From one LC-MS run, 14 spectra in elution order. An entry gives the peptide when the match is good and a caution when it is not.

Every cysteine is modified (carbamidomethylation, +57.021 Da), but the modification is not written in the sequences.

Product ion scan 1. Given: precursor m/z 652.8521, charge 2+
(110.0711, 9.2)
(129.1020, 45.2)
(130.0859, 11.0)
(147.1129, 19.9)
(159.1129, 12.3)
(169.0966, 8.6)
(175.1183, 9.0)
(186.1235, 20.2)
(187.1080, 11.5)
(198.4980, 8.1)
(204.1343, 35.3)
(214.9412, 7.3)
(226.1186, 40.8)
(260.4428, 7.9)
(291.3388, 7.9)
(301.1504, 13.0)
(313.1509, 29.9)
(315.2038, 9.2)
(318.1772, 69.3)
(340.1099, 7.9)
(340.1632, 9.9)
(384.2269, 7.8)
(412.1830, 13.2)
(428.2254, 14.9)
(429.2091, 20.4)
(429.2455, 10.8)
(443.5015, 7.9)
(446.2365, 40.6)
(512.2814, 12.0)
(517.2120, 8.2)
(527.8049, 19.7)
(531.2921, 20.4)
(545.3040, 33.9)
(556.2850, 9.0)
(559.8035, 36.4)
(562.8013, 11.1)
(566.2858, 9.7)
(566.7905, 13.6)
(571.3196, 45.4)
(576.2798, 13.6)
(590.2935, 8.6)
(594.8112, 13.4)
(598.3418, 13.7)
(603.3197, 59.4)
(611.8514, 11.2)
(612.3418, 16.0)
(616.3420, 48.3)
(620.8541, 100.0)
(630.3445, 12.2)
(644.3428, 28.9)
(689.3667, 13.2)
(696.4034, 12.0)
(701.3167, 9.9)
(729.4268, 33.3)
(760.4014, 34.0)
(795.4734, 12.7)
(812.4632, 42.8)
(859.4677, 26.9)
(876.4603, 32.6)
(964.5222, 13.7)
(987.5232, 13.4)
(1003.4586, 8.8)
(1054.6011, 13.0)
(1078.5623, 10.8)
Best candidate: unidentified

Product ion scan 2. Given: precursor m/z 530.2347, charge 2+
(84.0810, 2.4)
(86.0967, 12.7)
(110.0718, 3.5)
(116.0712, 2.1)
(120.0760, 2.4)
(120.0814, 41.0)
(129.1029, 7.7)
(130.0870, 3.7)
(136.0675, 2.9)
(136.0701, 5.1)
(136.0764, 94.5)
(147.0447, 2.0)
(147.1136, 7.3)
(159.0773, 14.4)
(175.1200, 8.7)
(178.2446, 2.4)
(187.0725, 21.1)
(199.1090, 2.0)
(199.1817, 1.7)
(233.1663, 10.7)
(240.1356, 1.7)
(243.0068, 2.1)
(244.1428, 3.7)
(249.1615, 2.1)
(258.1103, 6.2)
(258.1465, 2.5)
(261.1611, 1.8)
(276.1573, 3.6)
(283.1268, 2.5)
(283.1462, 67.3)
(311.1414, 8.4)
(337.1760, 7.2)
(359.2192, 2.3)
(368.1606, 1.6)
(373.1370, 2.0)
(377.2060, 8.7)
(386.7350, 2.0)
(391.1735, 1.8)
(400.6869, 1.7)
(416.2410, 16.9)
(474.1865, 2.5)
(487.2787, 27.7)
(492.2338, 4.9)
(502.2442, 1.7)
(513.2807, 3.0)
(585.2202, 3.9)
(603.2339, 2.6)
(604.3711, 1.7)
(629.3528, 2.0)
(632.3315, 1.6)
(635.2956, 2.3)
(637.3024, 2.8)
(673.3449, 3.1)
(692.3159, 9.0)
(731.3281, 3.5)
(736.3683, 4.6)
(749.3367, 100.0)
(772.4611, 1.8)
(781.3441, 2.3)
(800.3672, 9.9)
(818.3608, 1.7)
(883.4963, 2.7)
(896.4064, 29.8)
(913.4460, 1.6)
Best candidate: YFGGE(me)DTEK
Confidence: 0.90
What each peak is: y7 (749.34), immonium Y (136.08), a2 (283.15), immonium F (120.08), y8 (896.41), y6 (692.32), y3 (377.21), b2 (311.14), y1-H2O (129.10), y1 (147.11), internal-GGE(me) (258.11), y4 (492.23), y1-NH3 (130.09), y2 (276.16), y7-H2O (731.33), y2-H2O (258.15), immonium K-NH3 (84.08), y5 (635.30), internal-GGE(me)D (373.14), b3 (368.16)

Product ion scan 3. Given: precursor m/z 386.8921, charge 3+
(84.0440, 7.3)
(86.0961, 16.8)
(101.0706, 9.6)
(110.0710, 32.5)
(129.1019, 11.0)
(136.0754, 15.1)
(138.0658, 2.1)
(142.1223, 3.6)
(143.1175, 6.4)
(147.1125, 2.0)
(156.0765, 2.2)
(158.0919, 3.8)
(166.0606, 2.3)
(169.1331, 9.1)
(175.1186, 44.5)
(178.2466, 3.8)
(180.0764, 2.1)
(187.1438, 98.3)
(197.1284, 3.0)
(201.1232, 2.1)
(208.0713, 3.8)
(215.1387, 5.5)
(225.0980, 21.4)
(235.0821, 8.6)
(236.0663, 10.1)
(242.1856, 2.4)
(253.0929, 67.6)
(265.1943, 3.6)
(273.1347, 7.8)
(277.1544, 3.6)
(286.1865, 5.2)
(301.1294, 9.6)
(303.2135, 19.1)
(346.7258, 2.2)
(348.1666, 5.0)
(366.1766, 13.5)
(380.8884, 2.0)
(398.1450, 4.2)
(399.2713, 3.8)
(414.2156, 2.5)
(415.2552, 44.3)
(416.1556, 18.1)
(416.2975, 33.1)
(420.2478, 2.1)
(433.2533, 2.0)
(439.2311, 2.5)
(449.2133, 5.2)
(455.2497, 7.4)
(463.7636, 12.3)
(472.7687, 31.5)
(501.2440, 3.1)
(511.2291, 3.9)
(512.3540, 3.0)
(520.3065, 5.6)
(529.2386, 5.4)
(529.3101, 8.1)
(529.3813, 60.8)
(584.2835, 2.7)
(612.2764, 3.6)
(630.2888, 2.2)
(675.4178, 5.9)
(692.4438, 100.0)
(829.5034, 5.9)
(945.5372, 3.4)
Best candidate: no confident match

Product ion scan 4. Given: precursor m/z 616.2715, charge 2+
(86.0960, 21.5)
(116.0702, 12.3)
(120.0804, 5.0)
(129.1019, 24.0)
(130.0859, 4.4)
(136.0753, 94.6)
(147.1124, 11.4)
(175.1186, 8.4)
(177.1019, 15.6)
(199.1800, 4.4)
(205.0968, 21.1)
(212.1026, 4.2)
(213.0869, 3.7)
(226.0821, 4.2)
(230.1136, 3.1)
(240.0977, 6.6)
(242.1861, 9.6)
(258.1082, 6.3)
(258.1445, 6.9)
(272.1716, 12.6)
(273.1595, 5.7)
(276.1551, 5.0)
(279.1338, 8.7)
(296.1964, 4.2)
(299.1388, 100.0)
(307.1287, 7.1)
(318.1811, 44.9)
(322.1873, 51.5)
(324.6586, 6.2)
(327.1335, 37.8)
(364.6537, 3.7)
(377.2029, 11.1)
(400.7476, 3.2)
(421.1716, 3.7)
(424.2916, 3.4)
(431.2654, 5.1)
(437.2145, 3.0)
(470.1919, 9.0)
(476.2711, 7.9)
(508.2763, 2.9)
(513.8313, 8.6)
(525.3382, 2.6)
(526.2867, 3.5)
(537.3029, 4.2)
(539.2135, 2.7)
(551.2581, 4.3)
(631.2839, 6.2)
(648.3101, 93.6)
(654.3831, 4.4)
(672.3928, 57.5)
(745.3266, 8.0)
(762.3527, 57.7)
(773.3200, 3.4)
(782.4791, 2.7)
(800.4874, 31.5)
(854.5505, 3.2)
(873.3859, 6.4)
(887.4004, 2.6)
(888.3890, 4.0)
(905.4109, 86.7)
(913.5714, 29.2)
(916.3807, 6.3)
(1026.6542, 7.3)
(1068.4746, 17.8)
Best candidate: YYE(me)NPNDFR
Confidence: 0.90
What each peak is: a2 (299.14), immonium Y (136.08), y5 (648.31), y7 (905.41), y6 (762.35), y2 (322.19), b2 (327.13), y8 (1068.47), b3 (470.19), internal-YE(me)-CO (279.13), y1 (175.12), y6-NH3 (745.33), internal-YE(me) (307.13), internal-E(me)N-H2O (240.10), internal-E(me)N (258.11), y5^2 (324.66), y5-NH3 (631.28), immonium F (120.08), y4 (551.26), internal-NP (212.10), y7-NH3 (888.39), internal-YE(me)N (421.17), internal-E(me)N-CO (230.11), y3 (437.21), y7-H2O (887.40)

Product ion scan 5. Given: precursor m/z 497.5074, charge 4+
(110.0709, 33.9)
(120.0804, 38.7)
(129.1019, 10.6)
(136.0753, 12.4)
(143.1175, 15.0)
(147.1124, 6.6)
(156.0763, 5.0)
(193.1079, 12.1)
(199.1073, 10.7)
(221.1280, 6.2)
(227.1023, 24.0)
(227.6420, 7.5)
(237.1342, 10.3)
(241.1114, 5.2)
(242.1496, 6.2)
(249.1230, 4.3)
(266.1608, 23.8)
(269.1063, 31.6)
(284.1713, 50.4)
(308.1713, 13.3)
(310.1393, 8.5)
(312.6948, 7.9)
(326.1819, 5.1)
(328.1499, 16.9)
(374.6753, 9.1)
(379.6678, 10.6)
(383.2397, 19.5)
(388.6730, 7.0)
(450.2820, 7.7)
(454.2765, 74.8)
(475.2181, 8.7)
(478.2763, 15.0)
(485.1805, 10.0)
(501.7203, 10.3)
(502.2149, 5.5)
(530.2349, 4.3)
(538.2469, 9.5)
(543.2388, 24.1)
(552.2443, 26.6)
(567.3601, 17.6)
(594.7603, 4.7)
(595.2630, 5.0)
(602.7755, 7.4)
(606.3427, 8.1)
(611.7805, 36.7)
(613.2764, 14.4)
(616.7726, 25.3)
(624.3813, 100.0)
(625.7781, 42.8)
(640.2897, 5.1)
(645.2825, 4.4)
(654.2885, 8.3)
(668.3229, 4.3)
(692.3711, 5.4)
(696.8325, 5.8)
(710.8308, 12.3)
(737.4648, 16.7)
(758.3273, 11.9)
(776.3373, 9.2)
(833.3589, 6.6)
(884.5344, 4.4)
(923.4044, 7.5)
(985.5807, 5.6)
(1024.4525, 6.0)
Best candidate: HMSEKYPETFIGIAVHK
Confidence: 0.90
What each peak is: y6 (624.38), y4 (454.28), y2 (284.17), b10^2 (625.78), immonium F (120.08), immonium H (110.07), b2 (269.11), b9^2 (552.24), b10-H2O^2 (616.77), b9-H2O^2 (543.24), internal-PE (227.10), y2-H2O (266.16), y3 (383.24), y5 (567.36), internal-PET (328.15), y7 (737.46), b5 (613.28), internal-AVH (308.17), immonium Y (136.08), b12^2 (710.83), b6-H2O (758.33), internal-PE-CO (199.11), b6-H2O^2 (379.67), y1-H2O (129.10), b8^2 (501.72), internal-VH (237.13), b4 (485.18), b6 (776.34), internal-PETF (475.22), internal-PET-H2O (310.14), y11^2 (606.34), y6^2 (312.69), y4^2 (227.64), b6^2 (388.67), y1 (147.11), internal-GIA (242.15), internal-TF-CO (221.13), y9 (985.58), a2 (241.11), b5-H2O (595.26), y8 (884.53), internal-TF (249.12)

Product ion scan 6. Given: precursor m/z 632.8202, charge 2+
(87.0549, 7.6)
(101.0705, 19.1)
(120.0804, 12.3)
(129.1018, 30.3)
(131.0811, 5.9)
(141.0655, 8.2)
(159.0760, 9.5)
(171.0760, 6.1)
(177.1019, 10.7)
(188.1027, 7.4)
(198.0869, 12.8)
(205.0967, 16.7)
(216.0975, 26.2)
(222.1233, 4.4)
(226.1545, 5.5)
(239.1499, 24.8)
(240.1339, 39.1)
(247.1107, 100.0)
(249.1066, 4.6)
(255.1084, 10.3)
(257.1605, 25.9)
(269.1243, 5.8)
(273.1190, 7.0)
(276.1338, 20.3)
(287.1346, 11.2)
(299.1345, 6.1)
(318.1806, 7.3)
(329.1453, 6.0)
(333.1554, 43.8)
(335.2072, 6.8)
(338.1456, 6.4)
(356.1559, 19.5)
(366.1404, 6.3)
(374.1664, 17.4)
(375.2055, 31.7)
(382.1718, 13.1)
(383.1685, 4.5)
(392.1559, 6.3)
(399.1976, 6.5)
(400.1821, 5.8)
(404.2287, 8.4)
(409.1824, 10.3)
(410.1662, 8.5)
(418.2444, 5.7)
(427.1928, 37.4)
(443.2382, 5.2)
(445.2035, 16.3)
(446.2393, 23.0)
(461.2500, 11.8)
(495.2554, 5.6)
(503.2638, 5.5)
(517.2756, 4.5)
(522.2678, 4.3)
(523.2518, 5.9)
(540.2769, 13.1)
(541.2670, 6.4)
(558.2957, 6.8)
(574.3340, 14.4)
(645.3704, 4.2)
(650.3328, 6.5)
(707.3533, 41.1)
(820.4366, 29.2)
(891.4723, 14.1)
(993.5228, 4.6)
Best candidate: GTNTAIGFQKPM
Confidence: 0.99
What each peak is: y2 (247.11), internal-GFQ (333.16), y6 (707.35), b5-H2O (427.19), y3 (375.21), y7 (820.44), internal-TN (216.10), internal-QK (257.16), y8^2 (446.24), internal-FQ (276.13), b4-H2O (356.16), immonium Q (101.07), b4 (374.17), internal-GF (205.10), b5 (445.20), y8 (891.47), b6-H2O (540.28), internal-TN-H2O (198.09), immonium F (120.08), internal-GFQK (461.25), internal-NTA (287.13), internal-GF-CO (177.10), b3-H2O (255.11), b2 (159.08), internal-FQK (404.23), b2-H2O (141.07), immonium N (87.05), internal-TN-CO (188.10), internal-IGF (318.18), b3 (273.12), y5 (650.33), a2 (131.08), internal-NTA-H2O (269.12), y4 (503.26), internal-KP (226.15)

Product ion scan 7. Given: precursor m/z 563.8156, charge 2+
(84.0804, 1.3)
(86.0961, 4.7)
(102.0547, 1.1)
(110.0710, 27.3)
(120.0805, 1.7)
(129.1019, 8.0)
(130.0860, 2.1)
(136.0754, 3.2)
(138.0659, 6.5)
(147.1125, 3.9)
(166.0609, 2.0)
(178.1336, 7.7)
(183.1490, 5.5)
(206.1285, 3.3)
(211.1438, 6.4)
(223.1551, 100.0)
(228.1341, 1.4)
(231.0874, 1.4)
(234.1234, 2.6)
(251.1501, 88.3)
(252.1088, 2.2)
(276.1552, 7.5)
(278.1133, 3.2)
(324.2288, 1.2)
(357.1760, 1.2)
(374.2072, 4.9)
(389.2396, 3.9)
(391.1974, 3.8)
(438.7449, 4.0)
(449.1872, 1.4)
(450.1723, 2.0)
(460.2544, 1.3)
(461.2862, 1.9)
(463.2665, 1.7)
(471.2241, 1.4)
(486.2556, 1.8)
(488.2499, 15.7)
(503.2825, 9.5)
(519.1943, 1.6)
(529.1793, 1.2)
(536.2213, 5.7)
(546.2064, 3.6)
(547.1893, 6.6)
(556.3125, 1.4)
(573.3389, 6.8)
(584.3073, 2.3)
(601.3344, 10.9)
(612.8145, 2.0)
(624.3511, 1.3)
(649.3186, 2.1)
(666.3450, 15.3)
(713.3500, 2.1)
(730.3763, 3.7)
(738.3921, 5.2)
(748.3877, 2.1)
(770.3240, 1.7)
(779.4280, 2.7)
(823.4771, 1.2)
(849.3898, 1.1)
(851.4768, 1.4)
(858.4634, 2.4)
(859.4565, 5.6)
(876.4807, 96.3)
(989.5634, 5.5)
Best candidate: no reliable match

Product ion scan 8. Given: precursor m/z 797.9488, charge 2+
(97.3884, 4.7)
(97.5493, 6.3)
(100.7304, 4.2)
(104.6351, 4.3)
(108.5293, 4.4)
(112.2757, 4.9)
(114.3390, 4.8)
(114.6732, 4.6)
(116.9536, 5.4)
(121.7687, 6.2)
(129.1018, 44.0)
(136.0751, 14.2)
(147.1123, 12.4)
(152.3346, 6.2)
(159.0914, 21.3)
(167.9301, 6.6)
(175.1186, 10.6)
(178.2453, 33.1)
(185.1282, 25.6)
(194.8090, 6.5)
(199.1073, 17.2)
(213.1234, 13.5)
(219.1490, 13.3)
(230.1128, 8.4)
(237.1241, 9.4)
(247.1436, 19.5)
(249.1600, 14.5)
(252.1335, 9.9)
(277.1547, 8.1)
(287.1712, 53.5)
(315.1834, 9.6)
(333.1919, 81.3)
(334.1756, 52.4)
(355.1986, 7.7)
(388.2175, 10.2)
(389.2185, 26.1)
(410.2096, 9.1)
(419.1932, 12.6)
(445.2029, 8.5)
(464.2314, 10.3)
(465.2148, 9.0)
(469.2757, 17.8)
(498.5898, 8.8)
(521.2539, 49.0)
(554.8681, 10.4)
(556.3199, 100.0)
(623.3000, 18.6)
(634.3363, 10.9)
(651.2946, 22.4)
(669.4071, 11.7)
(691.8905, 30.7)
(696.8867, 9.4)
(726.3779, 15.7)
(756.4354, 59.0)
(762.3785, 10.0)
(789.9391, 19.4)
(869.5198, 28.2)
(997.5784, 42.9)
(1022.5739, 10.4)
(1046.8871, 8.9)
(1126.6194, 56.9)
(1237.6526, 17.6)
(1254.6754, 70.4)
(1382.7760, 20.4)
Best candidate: (+26)-SVKQEQLSIPVNAR
Confidence: 0.50
Lower-ranked matches: (+26)-SVKQEQISIPVNAR - 0.15; something unlisted - 0.35
What each peak is (best match): y5 (556.32), y11 (1254.68), y7 (756.44), y10 (1126.62), y9 (997.58), y12^2 (691.89), y8 (869.52), a2 (185.13), y12 (1382.78), b4 (469.28), y11-NH3 (1237.65), b6 (726.38), b2 (213.12), y6 (669.41), y1 (175.12)

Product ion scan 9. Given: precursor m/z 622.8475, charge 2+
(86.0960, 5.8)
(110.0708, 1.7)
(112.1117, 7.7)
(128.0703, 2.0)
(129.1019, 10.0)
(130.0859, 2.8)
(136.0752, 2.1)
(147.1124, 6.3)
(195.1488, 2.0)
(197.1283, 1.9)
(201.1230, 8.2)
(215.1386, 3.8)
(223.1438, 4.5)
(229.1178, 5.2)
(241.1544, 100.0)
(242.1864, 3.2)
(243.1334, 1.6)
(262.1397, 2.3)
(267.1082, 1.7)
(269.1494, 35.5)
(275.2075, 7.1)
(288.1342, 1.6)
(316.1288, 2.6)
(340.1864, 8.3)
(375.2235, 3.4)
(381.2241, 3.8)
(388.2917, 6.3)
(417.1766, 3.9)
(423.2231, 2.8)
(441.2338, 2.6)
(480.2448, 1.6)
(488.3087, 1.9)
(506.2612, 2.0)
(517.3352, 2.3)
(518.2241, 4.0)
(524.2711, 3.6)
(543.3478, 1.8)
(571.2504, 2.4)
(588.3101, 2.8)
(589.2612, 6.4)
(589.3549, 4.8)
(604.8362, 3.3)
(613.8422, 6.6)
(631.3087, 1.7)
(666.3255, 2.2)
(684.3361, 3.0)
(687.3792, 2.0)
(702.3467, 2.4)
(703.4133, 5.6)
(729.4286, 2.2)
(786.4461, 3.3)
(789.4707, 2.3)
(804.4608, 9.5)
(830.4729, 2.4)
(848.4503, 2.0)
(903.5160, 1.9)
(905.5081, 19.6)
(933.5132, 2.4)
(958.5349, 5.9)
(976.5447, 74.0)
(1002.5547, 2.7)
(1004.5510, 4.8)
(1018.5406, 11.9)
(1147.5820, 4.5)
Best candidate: (+26)-EIATTWEIKK
Confidence: 0.85
Lower-ranked matches: something unlisted - 0.15
What each peak is: a2 (241.15), y8 (976.54), b2 (269.15), y7 (905.51), y1-H2O (129.10), y6 (804.46), b3 (340.19), y2 (275.21), precursor-H2O^2 (613.84), y3 (388.29), y1 (147.11), y8-H2O (958.53), immonium L/I (86.10), y5 (703.41), internal-TTWE (518.22), internal-TWE (417.18), internal-EI-CO (215.14), b5-H2O (524.27), y6-H2O (786.45), internal-IK (242.19), b4-H2O (423.22), y1-NH3 (130.09), internal-WE (316.13), b4 (441.23), y4 (517.34), a1 (128.07), internal-TW (288.13), internal-EI (243.13)

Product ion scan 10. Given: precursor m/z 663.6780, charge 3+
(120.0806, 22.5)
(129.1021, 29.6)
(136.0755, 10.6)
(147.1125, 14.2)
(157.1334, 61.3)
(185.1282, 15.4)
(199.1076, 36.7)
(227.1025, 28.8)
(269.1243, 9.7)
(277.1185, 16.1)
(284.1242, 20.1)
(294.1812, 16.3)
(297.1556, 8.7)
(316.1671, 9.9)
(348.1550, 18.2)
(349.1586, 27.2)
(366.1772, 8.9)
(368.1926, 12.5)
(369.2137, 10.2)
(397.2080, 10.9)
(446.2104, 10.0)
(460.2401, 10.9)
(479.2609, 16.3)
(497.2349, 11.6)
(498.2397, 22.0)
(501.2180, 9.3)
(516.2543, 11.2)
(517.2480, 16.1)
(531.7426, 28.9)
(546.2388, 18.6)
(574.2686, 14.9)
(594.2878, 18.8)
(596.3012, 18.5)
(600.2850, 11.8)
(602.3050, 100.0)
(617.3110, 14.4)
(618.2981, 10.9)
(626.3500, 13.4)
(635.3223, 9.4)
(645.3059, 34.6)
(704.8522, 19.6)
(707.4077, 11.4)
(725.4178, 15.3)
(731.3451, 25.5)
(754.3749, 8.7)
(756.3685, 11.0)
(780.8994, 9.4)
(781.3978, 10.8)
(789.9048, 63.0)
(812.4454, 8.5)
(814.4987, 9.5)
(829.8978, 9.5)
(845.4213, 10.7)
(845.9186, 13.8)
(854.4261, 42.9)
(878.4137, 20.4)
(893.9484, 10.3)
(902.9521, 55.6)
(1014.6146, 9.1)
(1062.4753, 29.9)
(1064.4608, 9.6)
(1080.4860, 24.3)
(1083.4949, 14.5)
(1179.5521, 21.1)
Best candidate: ALPEGLTKVW(ox)FHDANFK
Confidence: 0.90
What each peak is: y15^3 (602.31), y13^2 (789.90), a2 (157.13), y15^2 (902.95), y14^2 (854.43), internal-PE-CO (199.11), y8-H2O (1062.48), y1-H2O (129.10), y8-H2O^2 (531.74), internal-PE (227.10), y6 (731.35), y8 (1080.49), immonium F (120.08), y9 (1179.55), y7 (878.41), internal-PEG (284.12), y11^2 (704.85), y5 (594.29), y2 (294.18), y4 (479.26), b2 (185.13), y1 (147.11), y14-NH3^2 (845.92), internal-PEGLTK (626.35), internal-LPEG (397.21), y13-NH3^2 (781.40), y14-H2O^2 (845.42), y15-H2O^2 (893.95), y13-H2O^2 (780.90), y6^2 (366.18)

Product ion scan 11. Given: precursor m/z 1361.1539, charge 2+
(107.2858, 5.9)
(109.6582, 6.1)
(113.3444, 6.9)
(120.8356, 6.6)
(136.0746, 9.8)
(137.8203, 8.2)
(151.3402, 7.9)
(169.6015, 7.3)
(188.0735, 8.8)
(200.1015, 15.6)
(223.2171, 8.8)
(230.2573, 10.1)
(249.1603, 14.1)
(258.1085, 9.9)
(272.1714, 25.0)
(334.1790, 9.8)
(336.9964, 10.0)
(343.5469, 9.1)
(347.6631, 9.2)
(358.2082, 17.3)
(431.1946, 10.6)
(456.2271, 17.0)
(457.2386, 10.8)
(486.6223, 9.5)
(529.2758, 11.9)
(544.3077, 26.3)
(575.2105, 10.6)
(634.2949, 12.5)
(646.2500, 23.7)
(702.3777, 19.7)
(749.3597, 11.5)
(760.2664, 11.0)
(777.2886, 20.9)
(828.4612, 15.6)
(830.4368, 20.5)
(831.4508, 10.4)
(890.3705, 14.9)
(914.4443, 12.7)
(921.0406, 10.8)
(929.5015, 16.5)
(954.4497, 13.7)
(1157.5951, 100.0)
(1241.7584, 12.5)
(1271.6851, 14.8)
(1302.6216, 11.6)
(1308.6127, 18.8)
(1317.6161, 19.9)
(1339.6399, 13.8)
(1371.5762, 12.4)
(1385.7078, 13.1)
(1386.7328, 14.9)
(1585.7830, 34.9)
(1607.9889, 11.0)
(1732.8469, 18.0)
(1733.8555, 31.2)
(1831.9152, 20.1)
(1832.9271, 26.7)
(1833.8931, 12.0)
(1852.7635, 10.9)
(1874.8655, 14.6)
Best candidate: no reliable match

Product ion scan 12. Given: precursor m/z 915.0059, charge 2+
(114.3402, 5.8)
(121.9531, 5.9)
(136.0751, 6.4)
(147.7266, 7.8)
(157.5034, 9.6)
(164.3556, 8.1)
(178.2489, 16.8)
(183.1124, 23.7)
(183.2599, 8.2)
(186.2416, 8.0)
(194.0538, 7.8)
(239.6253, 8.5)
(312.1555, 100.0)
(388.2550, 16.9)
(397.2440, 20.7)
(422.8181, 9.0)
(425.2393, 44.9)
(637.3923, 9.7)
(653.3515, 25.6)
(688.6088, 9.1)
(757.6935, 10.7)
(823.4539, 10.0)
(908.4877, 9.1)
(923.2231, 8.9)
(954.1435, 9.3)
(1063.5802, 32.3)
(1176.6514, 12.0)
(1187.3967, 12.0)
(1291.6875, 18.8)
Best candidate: (+26)-VGEILDLGVEYNIIQK
Confidence: 0.90
What each peak is: b3 (312.16), b4 (425.24), y9 (1063.58), b6 (653.35), b2 (183.11), a4 (397.24), y11 (1291.69), y3 (388.26), y10 (1176.65), b8 (823.45), immonium Y (136.08)

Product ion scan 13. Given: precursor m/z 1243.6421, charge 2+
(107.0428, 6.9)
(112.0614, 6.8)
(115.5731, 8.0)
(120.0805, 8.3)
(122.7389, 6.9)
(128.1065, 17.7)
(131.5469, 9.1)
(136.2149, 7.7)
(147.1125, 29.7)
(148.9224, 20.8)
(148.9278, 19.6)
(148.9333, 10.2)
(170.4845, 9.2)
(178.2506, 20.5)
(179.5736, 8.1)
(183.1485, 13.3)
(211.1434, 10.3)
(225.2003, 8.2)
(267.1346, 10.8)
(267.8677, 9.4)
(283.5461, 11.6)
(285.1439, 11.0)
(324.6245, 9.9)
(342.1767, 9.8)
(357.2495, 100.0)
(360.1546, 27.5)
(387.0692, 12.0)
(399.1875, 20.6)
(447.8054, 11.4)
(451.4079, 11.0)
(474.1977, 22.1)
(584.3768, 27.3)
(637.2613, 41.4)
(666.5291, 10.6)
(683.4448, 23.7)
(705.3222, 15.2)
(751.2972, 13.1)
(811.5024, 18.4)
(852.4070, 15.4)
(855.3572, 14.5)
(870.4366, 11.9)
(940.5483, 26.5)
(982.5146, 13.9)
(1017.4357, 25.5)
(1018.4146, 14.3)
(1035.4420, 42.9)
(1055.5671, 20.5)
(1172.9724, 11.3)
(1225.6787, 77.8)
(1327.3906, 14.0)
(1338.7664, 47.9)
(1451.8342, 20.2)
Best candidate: (ac)-LENPFDNYIIGLDEGAVNIPLK
Confidence: 0.35
Lower-ranked matches: (ac)-LENPFDNYILGLDEGAVNIPLK - 0.35; something unlisted - 0.30
What each peak is (best match): y3 (357.25), y12 (1225.68), y13 (1338.77), b8 (1035.44), internal-PFDNY (637.26), y1 (147.11), internal-PFD (360.15), y5 (584.38), y9 (940.55), b8-H2O (1017.44), y6 (683.44), internal-NPFD (474.20), b3 (399.19), y10 (1055.57), y14 (1451.83), y8 (811.50), a1 (128.11), b7-NH3 (855.36), b8-NH3 (1018.41), internal-IP-CO (183.15), b2 (285.14), b2-H2O (267.13), internal-IP (211.14), internal-GAVN (342.18), immonium F (120.08)

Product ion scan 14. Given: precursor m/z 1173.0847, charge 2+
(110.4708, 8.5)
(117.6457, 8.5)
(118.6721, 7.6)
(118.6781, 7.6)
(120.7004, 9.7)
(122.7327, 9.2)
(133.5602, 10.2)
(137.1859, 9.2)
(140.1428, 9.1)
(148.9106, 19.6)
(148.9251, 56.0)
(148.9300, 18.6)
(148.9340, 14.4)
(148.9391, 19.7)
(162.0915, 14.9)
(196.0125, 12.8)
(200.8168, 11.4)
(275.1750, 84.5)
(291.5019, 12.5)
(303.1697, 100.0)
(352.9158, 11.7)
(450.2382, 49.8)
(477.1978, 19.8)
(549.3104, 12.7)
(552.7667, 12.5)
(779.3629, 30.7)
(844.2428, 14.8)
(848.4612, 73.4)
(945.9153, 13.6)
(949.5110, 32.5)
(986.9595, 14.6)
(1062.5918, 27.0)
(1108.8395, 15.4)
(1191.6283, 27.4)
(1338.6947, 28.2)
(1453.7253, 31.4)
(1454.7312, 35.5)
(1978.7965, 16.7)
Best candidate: (+26)-IYFVDDIDFELTPLASAYAR
Confidence: 0.90
What each peak is: b2 (303.17), a2 (275.18), y8 (848.46), b3 (450.24), y13+i (1454.73), y9 (949.51), y13 (1453.73), b6 (779.36), y12 (1338.69), y11 (1191.63), y10 (1062.59), internal-FVDD (477.20), b4 (549.31)

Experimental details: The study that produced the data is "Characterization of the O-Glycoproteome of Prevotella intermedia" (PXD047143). The sample is from Prevotella intermedia ATCC 25611 = DSM 20706. The protein sample was treated with trypsin for digestion. For these measurements the instrument was Orbitrap Fusion Lumos.